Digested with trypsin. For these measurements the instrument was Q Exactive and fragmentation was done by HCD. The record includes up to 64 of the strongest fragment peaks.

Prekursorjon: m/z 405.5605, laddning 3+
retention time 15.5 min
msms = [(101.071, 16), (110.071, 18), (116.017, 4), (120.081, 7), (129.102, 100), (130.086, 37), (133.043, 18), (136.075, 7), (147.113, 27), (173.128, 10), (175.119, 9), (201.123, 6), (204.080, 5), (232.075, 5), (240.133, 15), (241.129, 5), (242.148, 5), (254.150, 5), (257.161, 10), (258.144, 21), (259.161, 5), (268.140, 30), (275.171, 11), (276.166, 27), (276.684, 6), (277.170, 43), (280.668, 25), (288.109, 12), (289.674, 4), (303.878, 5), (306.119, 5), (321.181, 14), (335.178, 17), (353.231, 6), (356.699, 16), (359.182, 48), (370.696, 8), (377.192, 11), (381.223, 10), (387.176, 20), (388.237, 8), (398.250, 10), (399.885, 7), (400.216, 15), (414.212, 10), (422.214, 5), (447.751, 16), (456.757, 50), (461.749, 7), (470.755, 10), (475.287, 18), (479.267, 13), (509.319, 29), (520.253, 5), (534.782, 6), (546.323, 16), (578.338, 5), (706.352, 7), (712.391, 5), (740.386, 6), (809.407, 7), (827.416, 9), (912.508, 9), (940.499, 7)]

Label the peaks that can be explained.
[(147.11, "y1 +K"), (275.17, "y2 +Q"), (475.29, "y4 +SL"), (546.32, "y5 +A"), (706.35, "y6 +C(cam)"), (268.14, "b2 +(pyro)-QR"), (381.22, "b3 +L"), (509.32, "b4 +K"), (335.18, "b5++ +C(cam)"), (740.39, "b6 +A"), (370.70, "b6++"), (827.42, "b7 +S"), (414.21, "b7++"), (940.50, "b8 +L"), (470.76, "b8++"), (534.78, "b9++ +Q"), (129.10, "y1-H2O"), (130.09, "y1-NH3"), (257.16, "y2-H2O"), (258.14, "y2-NH3"), (809.41, "b7-H2O"), (461.75, "b8-H2O++"), (353.23, "a3"), (712.39, "a6"), (912.51, "a8"), (399.89, "prec-NH3+++"), (400.22, "internal ASLQ"), (101.07, "imm Q"), (133.04, "imm C(cam)")]

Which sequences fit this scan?
(pyro)-QRLKC(cam)ASLQK
Probability: 99%

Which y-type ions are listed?
y1, y2, y4, y5 and y6.